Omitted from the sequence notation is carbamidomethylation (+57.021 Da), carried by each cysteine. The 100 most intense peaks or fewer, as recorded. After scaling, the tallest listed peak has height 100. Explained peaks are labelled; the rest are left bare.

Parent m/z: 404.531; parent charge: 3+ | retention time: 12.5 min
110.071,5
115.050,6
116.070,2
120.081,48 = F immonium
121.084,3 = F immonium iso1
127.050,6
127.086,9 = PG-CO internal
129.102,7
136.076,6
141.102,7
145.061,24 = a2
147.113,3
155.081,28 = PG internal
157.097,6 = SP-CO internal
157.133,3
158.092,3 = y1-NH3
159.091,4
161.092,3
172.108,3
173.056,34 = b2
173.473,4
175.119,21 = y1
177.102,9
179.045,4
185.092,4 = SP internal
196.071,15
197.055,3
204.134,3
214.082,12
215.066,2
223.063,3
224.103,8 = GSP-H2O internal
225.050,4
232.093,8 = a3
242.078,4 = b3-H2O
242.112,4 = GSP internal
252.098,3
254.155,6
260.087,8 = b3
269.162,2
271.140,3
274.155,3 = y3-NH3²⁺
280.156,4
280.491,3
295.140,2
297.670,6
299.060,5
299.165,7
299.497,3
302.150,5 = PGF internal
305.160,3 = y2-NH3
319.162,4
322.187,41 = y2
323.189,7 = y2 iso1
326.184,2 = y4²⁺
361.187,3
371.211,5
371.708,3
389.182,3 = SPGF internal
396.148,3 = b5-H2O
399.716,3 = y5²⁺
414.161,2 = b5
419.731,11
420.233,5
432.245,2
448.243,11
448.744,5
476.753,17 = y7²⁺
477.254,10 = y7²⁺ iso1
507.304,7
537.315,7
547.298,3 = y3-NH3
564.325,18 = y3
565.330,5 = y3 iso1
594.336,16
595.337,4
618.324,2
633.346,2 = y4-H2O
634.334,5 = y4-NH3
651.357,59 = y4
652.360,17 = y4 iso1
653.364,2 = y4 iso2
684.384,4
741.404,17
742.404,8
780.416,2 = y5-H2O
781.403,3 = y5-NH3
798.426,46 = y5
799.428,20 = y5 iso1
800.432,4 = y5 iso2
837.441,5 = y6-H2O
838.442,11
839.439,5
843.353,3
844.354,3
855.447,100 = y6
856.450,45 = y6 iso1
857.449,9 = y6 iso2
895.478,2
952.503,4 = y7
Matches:
  DGSPGFSK(gg)FR: 0.99
Mods: a diglycine remnant of ubiquitin on K8 | Calculated monoisotopic mass: 1210.5731 Da | Intensity explained: 69% | Bonds covered: 8 of 9 | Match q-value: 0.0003 | From protein: Glycine N-methyltransferase (Gnmt, Q9QXF8)

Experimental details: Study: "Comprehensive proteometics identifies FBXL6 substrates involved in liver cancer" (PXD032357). The sample originates from Mus musculus. The sample: material: liver tissue; health: tumour-adjacent tissue. Enzymatic digestion was performed using trypsin. Acquired on Orbitrap Fusion with HCD.